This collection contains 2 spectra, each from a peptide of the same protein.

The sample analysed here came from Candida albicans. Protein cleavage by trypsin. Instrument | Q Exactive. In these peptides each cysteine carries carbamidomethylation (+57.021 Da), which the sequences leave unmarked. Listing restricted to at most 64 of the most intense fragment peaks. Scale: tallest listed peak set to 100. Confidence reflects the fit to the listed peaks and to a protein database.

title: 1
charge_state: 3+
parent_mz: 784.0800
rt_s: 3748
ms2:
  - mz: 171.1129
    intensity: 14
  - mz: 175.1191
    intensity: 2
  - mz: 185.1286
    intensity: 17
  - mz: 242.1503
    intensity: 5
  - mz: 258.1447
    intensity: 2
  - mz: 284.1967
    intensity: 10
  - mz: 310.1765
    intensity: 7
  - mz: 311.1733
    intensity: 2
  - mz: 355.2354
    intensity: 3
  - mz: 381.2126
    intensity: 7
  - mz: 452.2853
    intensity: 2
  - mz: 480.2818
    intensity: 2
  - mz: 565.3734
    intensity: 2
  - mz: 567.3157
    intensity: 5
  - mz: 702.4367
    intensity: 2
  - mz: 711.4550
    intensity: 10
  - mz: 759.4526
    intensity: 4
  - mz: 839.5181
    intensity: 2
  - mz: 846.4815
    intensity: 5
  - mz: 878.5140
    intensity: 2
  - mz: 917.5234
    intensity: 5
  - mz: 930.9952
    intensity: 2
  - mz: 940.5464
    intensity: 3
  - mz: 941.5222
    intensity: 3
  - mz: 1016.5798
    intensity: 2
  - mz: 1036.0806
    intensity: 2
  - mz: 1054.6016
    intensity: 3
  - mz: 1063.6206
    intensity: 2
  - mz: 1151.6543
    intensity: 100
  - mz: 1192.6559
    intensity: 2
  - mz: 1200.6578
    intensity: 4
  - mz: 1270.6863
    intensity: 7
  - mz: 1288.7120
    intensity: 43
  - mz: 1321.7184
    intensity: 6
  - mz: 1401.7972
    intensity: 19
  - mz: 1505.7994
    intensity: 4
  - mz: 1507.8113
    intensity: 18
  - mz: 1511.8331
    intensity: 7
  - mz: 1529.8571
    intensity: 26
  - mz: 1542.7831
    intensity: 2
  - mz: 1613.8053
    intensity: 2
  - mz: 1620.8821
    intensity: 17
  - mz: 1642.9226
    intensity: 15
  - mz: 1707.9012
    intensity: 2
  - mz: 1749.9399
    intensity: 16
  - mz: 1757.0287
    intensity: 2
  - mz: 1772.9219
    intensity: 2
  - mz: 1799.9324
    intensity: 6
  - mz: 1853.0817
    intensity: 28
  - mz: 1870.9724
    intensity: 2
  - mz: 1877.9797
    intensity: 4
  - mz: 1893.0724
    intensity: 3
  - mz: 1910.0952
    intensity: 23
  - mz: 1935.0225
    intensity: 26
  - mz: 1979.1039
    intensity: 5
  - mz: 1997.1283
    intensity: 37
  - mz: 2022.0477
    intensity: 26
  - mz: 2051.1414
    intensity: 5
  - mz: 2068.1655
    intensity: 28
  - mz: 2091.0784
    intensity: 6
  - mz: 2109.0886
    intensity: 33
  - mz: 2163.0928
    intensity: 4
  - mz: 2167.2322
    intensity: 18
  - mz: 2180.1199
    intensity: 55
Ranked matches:
#1 AVASSGQELSVEERNLLSVAYK [secure]
Annotation: 310.18 (y2) | 381.21 (y3) | 480.28 (y4) | 567.32 (y5) | 1063.62 (y9) | 1192.66 (y10) | 1321.72 (y11) | 1507.81 (y13) | 1620.88 (y14) | 1749.94 (y15) | 1877.98 (y16) | 1935.02 (y17) | 2022.05 (y18) | 2109.09 (y19) | 2180.12 (y20) | 171.11 (b2) | 242.15 (b3) | 1870.97 (b18) | 931.00 (y16-NH3(2+)) | 2091.08 (y19-H2O) | 2163.09 (y20-NH3) | 311.17 (b4-H2O) | 258.14 (internal VAS)
Probably mixed in: AIVASGPLIQLHPNTQPNIVLR (3+, m/z 784.46): 175.12 (y1) | 185.13 (b2) | 284.20 (b3) | 355.24 (b4) | 711.46 (y6) | 1054.60 (y9) | 1151.65 (y10) | 1288.71 (y11) | 1401.80 (y12) | 1529.86 (y13) | 1853.08 (y16) | 1910.10 (y17) | 1997.13 (y18) | 2068.17 (y19) | 2167.23 (y20)

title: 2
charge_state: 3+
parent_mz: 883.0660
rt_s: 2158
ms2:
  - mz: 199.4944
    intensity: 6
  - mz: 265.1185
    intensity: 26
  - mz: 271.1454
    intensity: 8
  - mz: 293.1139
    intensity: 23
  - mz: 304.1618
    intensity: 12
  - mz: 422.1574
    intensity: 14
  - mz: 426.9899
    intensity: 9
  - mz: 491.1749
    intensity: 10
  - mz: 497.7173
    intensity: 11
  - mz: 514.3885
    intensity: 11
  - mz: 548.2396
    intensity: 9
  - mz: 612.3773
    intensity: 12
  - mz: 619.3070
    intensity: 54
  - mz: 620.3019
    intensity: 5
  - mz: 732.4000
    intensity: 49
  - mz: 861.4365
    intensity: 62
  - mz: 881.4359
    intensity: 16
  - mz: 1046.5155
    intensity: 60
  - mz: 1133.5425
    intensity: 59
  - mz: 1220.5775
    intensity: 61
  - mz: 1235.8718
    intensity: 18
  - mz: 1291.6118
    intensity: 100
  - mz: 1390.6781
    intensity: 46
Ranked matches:
#1 YEEM[+15.9949]VENM[+15.9949]KAVASSGQELSVEER [secure]
Annotation: 304.16 (y2) | 619.31 (y5) | 861.44 (y7) | 1046.52 (y9) | 1133.54 (y10) | 1220.58 (y11) | 1291.61 (y12) | 1390.68 (y13) | 293.11 (b2) | 422.16 (b3) | 265.12 (a2)

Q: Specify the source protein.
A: 14-3-3 protein homolog (BMH1, O42766).

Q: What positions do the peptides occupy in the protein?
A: YEEMVENMKAVASSGQELSVEER (21-43), AVASSGQELSVEERNLLSVAYK (30-51).

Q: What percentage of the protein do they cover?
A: 12% of the sequence (31 out of 264 residues).